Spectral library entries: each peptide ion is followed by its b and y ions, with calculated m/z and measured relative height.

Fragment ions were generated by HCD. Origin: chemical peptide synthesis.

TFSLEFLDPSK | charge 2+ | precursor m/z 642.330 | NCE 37
147.1128=9.0% y1
234.1448=15.0% y2
249.1234=27.0% b2
331.1976=100.0% y3
336.1554=9.0% b3
446.2245=17.0% y4
449.2395=2.0% b4
559.3086=8.0% y5
706.3770=12.0% y6
835.4196=11.0% y7
948.5037=4.0% y8
1035.5356=14.0% y9

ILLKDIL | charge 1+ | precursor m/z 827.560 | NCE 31
227.1754=59.0% b2
340.2595=14.0% b3
468.3544=12.0% b4
488.3079=42.0% y4
583.3813=100.0% b5
601.3920=19.0% y5
696.4655=49.0% b6
714.4760=5.0% y6

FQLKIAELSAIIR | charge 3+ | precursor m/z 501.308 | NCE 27
175.1190=6.0% y1
201.1472=2.0% y3++
276.1343=28.0% b2
280.1818=7.0% y5++
288.2030=15.0% y2
336.7238=5.0% y6++
351.2209=2.0% b6++
389.2183=6.0% b3
401.2871=34.0% y3
415.7422=10.0% b7++
472.3242=44.0% y4
515.8002=4.0% b9++
517.3133=2.0% b4
557.3531=9.0% y10++
559.3562=100.0% y5
613.8952=35.0% y11++
630.3973=5.0% b5
672.4403=22.0% y6
677.9245=7.0% y12++
701.4344=6.0% b6
801.4828=8.0% y7
830.4771=39.0% b7
872.5200=12.0% y8
943.5612=9.0% b8
985.6041=12.0% y9

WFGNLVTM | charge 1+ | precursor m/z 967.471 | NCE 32
251.1060=26.9% y2
334.1550=73.1% b2
391.1765=34.6% b3
505.2194=76.9% b4
618.3035=100.0% b5
717.3719=37.2% b6

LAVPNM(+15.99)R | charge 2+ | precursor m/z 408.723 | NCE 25
185.1284=53.0% b2
267.1287=26.0% y4++
284.1969=8.0% b3
316.6629=20.0% y5++
436.1973=3.0% y3
533.2501=100.0% y4
632.3185=20.0% y5
703.3556=10.0% y6

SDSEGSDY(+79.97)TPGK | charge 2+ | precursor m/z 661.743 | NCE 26
147.1128=4.0% y1
203.0663=19.0% b2
204.1343=4.0% y2
290.0983=15.0% b3
301.1870=50.0% y3
402.2347=9.0% y4
419.1409=10.0% b4
452.6761=2.0% y8++
476.1623=4.0% b5
517.1973=4.0% y9++
560.7134=36.0% y10++
563.1943=3.0% b6
645.2643=12.0% y5
678.2213=3.0% b7
760.2913=25.0% y6
847.3234=28.0% y7
904.3448=100.0% y8
1022.2986=7.0% b9
1033.3875=12.0% y9
1120.4194=14.0% y10

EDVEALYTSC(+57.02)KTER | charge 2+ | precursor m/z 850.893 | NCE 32
175.1190=10.0% y1
245.0768=39.0% b2
304.1616=3.0% y2
344.1452=21.0% b3
405.2092=8.0% y3
441.2109=2.0% y7++
473.1878=13.0% b4
522.7426=8.0% y8++
533.3042=5.0% y4
544.2249=22.0% b5
579.2846=9.0% y9++
614.8032=14.0% y10++
657.3090=8.0% b6
679.3245=11.0% y11++
693.3348=8.0% y5
728.8586=10.0% y12++
780.3669=27.0% y6
786.3721=3.0% y13++
820.3723=1.0% b7
881.4146=63.0% y7
1044.4779=100.0% y8
1157.5619=48.0% y9
1228.5990=37.0% y10
1357.6416=19.0% y11
1456.7101=1.0% y12

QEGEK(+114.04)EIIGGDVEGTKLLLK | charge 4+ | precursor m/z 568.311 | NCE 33
147.1128=20.0% y1
187.1441=2.0% y3++
258.1085=6.0% b2
260.1969=13.0% y2
373.2809=4.0% y3
386.7682=5.0% y7++
444.1725=3.0% b4
448.2695=3.0% y13+++
451.2895=5.0% y8++
464.7222=4.0% b7++
486.3650=7.0% y4
500.8237=14.0% y9++
558.3372=4.0% y10++
586.8479=10.0% y11++
614.4600=5.0% y5
615.3586=100.0% y12++
671.9006=56.0% y13++
715.5076=3.0% y6
728.4427=6.0% y14++
772.5291=29.0% y7
815.3530=6.0% b6
901.5717=30.0% y8
928.4371=6.0% b7
1000.6401=6.0% y9
1229.7100=12.0% y12

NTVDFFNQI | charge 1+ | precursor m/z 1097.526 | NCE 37
216.0979=100.0% b2
260.1605=7.0% y2
315.1663=24.0% b3
430.1932=50.0% b4
577.2617=12.0% b5

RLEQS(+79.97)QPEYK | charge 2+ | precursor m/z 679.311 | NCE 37
147.1128=55.0% y1
270.1924=9.0% b2
310.1761=100.0% y2
399.2350=28.0% b3
439.2187=3.0% y3
527.2936=26.0% b4
536.2715=48.0% y4
822.3506=3.0% b6
1048.4459=14.0% b8

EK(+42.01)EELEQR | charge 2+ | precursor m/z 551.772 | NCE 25
175.1190=12.0% y1
300.1554=18.0% b2
303.1775=35.0% y2
429.1980=6.0% b3
432.2201=50.0% y3
487.2511=10.0% y7++
545.3042=46.0% y4
558.2406=3.0% b4
671.3246=1.0% b5
674.3468=49.0% y5
803.3893=100.0% y6

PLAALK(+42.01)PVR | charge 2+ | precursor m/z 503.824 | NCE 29
175.1190=3.0% y1
211.1441=35.0% b2
282.1812=23.0% b3
327.7185=2.0% y5++
353.2183=12.0% b4
363.2371=3.0% y6++
371.2401=16.0% y3
398.7556=2.0% y7++
455.2976=1.0% y8++
466.3024=4.0% b5
541.3456=19.0% y4
636.4079=3.0% b6
654.4297=24.0% y5
725.4669=35.0% y6
796.5040=100.0% y7
909.5880=23.0% y8

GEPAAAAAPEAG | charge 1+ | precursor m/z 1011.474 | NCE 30
355.1612=12.0% b4
373.1718=72.0% y4
426.1983=35.0% b5
444.2089=31.0% y5
497.2354=42.0% b6
568.2725=79.0% b7
639.3097=100.0% b8
865.4050=4.0% b10
936.4421=4.0% b11

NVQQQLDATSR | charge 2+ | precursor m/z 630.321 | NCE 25
175.1190=4.0% y1
214.1186=65.0% b2
262.1510=17.0% y2
342.1772=45.0% b3
363.1987=21.0% y3
395.7063=4.0% y7++
434.2358=31.0% y4
459.7356=4.0% y8++
470.2358=17.0% b4
523.7649=83.0% y9++
549.2627=62.0% y5
573.2991=15.0% y10++
598.2944=16.0% b5
662.3468=62.0% y6
711.3784=10.0% b6
790.4053=67.0% y7
826.4053=4.0% b7
897.4424=2.0% b8
918.4639=100.0% y8
998.4902=2.0% b9
1046.5225=100.0% y9